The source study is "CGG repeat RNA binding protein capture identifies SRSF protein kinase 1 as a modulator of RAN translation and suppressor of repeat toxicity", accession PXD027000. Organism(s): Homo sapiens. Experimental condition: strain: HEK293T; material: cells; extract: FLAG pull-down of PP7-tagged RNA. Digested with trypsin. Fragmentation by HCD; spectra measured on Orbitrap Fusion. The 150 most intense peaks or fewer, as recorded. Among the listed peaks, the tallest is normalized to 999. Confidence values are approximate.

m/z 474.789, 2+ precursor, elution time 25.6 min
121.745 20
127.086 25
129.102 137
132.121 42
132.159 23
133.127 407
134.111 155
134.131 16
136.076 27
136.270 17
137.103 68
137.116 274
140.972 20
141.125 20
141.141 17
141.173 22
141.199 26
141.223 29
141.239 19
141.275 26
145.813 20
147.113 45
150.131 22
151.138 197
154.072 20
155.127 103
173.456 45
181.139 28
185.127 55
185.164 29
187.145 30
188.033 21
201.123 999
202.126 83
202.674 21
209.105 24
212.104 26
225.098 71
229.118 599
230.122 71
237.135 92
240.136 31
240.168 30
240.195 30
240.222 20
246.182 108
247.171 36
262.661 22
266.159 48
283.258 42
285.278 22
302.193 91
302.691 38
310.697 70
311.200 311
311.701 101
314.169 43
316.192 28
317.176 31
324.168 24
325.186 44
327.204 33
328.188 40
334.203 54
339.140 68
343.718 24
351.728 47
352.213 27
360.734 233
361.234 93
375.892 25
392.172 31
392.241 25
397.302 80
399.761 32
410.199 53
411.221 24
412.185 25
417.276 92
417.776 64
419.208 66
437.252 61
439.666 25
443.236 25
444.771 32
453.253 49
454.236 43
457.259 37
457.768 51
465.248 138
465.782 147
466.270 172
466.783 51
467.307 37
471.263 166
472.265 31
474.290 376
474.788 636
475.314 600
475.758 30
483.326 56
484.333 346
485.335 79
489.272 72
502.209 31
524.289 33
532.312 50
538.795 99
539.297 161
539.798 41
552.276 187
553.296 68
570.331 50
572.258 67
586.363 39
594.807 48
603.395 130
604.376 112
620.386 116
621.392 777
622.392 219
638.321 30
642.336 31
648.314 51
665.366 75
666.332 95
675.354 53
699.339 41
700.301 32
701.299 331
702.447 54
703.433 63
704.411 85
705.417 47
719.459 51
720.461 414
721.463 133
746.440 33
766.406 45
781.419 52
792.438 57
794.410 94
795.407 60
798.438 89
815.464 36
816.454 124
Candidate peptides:
  DLVHSNK[Label:2H(4)]K[Label:2H(4)], 99%
Modified residues: a SILAC label on K7 and a SILAC label on K8
Monoisotopic mass: 947.5640 Da
Matched intensity: 56%
Cleavages seen: 7 of 7
From protein: Thyroid hormone receptor-associated protein 3 (THRAP3, Q9Y2W1)
Protein positions: 596-603
Observed mass: 947.563 Da
Annotation: [(151.138, "y1"), (283.258, "y2"), (397.302, "y3"), (484.333, "y4"), (621.392, "y5"), (311.200, "y5(2+)"), (720.461, "y6"), (360.734, "y6(2+)"), (417.276, "y7(2+)"), (229.118, "b2"), (328.188, "b3"), (465.248, "b4"), (552.276, "b5"), (798.438, "b7"), (133.127, "y1-H2O"), (134.111, "y1-NH3"), (467.307, "y4-NH3"), (302.193, "y5-H2O(2+)"), (702.447, "y6-H2O"), (703.433, "y6-NH3"), (351.728, "y6-H2O(2+)"), (648.314, "b6-H2O"), (781.419, "b7-NH3"), (201.123, "a2"), (437.252, "a4"), (465.782, "parent-H2O(2+)"), (474.788, "parent(2+)"), (225.098, "internal HS"), (237.135, "internal VH"), (247.171, "internal NK[Label:2H(4)]"), (316.192, "internal SNK[Label:2H(4)]-H2O"), (324.168, "internal VHS"), (334.203, "internal SNK[Label:2H(4)]"), (339.140, "internal HSN"), (471.263, "internal HSNK[Label:2H(4)]"), (134.131, "y1-H2O 13C"), (202.126, "a2 13C"), (230.122, "b2 13C"), (302.691, "y5-H2O(2+) 13C"), (311.701, "y5(2+) 13C"), (361.234, "y6(2+) 13C"), (417.776, "y7(2+) 13C"), (472.265, "internal HSNK[Label:2H(4)] 13C"), (485.335, "y4 13C"), (622.392, "y5 13C"), (721.463, "y6 13C")]